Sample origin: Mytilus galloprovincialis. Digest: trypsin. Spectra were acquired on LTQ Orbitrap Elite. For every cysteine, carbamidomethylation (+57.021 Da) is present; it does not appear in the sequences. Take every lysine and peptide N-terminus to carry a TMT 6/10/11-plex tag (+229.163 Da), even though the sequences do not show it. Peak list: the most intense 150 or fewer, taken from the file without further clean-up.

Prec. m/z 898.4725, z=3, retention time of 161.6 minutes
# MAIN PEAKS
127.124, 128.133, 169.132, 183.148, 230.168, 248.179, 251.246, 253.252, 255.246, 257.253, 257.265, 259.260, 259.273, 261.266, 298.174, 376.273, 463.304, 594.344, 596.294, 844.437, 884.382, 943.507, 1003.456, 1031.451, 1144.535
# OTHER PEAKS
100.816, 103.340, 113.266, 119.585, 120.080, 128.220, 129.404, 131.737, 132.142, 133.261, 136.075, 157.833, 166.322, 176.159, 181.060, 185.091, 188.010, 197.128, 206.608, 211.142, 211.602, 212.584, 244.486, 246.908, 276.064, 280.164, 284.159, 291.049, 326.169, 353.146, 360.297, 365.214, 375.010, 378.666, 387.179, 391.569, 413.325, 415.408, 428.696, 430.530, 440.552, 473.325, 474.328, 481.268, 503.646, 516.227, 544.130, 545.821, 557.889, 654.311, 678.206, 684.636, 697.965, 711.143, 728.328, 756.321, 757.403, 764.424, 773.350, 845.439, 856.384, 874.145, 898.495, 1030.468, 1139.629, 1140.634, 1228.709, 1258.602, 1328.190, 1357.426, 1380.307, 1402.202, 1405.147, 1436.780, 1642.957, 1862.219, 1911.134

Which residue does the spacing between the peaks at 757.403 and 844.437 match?
With a residue mass of 87.032, serine (S) matches the gap of 87.034.

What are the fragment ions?
884.382: b5+ | 230.168: cleaved tag | 844.437: y5+ | 463.304: y2+ | 596.294: b3+ | 1031.451: b6+ | 128.133: reporter ion | 594.344: y3+ | 127.124: reporter ion | 1003.456: a6+ | 1144.535: b7+ | 376.273: y1+ | 943.507: y6+ | 298.174: int(PIS) | 756.321: b4+ | 856.384: a5+ | 1139.629: y8+ | 757.403: y4+ | 481.268: b2+ | 120.080: imm F | 284.159: int(SPV) | 136.075: imm Y | 280.164: int(PIS-H2O) | 516.227: b6++ | 1436.780: y11+ | 728.328: a4+ | 378.666: b4++ | 1140.634: y8+ iso1 | 845.439: y5+ iso1

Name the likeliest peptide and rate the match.
NHDCQFILPISPVVSYMSK (confident)

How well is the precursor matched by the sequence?
The calculated value is m/z 898.4780, and the resulting error is -6.2 ppm.

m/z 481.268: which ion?
Assignment for m/z 481.268: b2+, i.e. the first 2 residues (NH), charge 1+.

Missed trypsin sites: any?
No, none.

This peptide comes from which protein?
Family 31 glucosidase KIAA1161 (MGAL_10B063783, A0A8B6H031), residues 400 to 418.